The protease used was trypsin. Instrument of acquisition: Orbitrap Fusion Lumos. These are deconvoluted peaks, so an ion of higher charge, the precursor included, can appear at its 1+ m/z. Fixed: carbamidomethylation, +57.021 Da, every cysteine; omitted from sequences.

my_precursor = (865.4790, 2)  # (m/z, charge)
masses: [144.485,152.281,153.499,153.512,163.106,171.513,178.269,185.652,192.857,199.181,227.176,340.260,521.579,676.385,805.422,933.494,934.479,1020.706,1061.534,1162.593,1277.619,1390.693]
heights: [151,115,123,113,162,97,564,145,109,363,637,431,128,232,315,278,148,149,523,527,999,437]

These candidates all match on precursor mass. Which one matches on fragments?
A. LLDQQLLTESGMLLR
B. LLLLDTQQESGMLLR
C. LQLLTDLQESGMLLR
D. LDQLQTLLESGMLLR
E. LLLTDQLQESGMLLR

LLLLDTQQESGMLLR, candidate B.

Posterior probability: 0.99
Fragment ions:
y11 1277.619
b2 227.176
y10 1162.593
y9 1061.534
y12 1390.693
b3 340.260
a2 199.181
y7 805.422
y8 933.494
y6 676.385